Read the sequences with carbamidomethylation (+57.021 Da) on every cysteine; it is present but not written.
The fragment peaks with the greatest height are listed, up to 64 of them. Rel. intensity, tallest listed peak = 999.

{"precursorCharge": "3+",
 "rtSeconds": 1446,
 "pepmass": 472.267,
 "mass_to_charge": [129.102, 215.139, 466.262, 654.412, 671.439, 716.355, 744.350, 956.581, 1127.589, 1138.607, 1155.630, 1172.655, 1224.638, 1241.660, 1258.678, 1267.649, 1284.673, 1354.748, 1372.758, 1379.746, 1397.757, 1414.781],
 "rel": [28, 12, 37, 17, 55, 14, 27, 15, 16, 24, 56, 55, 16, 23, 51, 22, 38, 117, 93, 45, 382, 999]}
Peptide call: LESEREARRLR
Est. probability: 90%
Modified residues: none
Formula: C57H103N23O19
Matched intensity: 63%
Bond coverage: 4 of 10
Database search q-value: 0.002
Protein match: Small ribosomal subunit protein eS28 (RPS28, P62857)
Order taken from the database: L1-E2, S3-E4, R5-E6, A7-R9, L10-R11
Matched peaks: 215.14: a2; 466.26: parent-18(3+); 654.41: y5-17; 671.44: y5; 716.36: a6; 744.35: b6; 956.58: y7; 1127.59: b9; 1155.63: y9-17; 1172.66: y9; 1284.67: y10-17; 1414.78: parent

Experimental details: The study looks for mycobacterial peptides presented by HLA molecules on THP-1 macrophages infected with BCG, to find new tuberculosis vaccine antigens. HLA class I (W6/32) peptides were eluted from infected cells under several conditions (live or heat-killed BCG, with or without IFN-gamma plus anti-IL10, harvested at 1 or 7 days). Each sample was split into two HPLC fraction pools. Measurement was carried out with no protease digestion. The instrument in this experiment was Orbitrap Fusion Lumos.